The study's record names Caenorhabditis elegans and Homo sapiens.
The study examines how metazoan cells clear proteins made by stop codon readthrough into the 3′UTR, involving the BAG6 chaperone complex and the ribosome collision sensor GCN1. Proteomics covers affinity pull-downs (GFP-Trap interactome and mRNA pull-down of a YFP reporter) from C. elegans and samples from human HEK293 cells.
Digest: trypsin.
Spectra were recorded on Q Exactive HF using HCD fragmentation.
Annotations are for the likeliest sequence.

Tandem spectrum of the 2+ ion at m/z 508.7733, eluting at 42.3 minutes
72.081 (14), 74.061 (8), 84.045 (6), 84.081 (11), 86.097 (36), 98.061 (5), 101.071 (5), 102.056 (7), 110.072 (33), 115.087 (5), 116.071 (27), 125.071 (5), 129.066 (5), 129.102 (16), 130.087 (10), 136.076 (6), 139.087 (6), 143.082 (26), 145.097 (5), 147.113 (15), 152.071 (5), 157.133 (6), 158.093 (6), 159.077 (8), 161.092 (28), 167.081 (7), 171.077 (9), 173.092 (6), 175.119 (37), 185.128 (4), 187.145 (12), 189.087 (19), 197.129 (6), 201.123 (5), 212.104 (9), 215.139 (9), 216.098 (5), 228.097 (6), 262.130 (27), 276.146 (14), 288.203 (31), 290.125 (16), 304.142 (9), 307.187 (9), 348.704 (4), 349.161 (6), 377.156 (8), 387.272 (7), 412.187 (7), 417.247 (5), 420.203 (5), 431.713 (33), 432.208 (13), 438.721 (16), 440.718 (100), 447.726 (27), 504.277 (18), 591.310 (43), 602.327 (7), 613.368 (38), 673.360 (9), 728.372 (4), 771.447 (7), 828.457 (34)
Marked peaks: 175.119 -> y1+, 387.272 -> y3+, 613.368 -> y5+, 307.187 -> y5++, 828.457 -> y8+, 189.087 -> b2+, 158.093 -> y1-NH3+, 348.704 -> y6-H2O++, 171.077 -> b2-H2O+, 228.097 -> b3-H2O+, 161.092 -> a2+, 216.098 -> TGG internal, 72.081 -> immonium V, 74.061 -> immonium T, 84.045 -> immonium E-H2O, 86.097 -> immonium L/I, 102.056 -> immonium E
Sequence: STGGTPELVR (confidence 0.99)
Modified residues: none
Chemical formula: C42H73N13O16
Cleavages seen: 4 of 9
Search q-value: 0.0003
Protein: Low-density lipoprotein receptor-related protein (lrp-1, Q04833)